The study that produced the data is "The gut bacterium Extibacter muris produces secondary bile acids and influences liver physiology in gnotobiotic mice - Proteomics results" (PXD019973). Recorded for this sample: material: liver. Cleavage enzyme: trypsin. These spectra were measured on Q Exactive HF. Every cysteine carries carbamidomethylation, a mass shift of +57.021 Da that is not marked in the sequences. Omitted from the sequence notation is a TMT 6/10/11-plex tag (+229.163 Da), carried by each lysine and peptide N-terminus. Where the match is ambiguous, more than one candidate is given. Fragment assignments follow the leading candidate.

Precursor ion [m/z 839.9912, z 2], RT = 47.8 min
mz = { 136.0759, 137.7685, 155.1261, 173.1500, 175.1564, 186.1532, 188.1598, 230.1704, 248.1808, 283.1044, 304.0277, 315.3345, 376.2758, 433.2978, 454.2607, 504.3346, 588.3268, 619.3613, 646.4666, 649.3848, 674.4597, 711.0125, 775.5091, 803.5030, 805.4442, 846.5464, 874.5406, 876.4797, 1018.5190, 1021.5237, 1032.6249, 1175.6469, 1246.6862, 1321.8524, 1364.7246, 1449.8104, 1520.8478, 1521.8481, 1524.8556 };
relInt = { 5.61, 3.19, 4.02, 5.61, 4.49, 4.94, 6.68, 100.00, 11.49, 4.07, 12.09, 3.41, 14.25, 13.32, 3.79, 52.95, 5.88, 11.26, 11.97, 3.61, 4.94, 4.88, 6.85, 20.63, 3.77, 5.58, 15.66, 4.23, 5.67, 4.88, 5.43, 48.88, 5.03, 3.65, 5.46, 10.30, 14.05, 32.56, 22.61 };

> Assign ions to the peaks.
{"376.28": "y1 +K", "433.30": "y2 +G", "504.33": "y3 +A", "619.36": "y4 +D", "805.44": "y5 +W", "876.48": "y6 +A", "674.46": "b2 +SK", "803.50": "b3 +E", "874.54": "b4 +A", "1175.65": "b6 +WD", "588.33": "b6^2", "1246.69": "b7 +A", "646.47": "a2", "775.51": "a3", "846.55": "a4", "230.17": "intact tag"}

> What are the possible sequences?
SKEAWDAGK
Certainty: very high, 99%

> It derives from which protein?
Acetyl-CoA acetyltransferase, mitochondrial (Acat1, Q8QZT1), residues 219 to 227.

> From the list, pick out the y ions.
y1, y2, y3, y4, y5 and y6.